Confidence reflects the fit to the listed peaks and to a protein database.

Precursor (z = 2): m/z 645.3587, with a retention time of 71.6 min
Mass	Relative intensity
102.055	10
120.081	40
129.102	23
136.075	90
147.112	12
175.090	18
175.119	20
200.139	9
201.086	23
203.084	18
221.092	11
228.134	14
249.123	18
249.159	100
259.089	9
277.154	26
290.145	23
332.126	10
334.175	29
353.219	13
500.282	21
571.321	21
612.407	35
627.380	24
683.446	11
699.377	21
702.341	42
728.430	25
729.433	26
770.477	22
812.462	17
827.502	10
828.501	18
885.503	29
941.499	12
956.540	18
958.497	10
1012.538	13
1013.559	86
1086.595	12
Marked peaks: y1 +K at 147.11 | y6 at 612.41 | y7 +A at 683.45 | y8 +S at 770.48 | y9 +D at 885.50 | y10 +A at 956.54 | y11 +G at 1013.56 | b2 +LY at 277.15 | b3 +G at 334.18 | y1-H2O at 129.10 | a2 at 249.16 | internal YG at 221.09 | internal APAL at 353.22 | imm(Y) at 136.08
Match: LYGADSAPALAIK (confidence 99%)
Molecular formula: C59H96N14O18; Error: +0.1 ppm; Matched intensity: 51%; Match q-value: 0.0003; Precursor neutral mass: 1288.703 Da; Order not fixed by the main ion series: L1-Y2, P8-I12
Another precursor seems to contribute: EFAELQAPIDR (2+), giving y1 at 175.12 | y2 at 290.15 | y4 at 500.28 | y5 at 571.32 | y6 at 699.38 | y7 at 812.46 | y8 at 941.50 | y9 at 1012.54

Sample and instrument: The origin of the sample is Marchantia polymorpha. Experimental condition: run type: fraction series; material: thallus with rhizoids; pooled conditions: Tak-1, Tak-2, Mpfer-1, Mpmri-1; extract: strong cation exchange fractionation; fraction: SCX fraction 5. Proteins were subjected to digestion with trypsin. Acquired on Q Exactive Plus with HCD.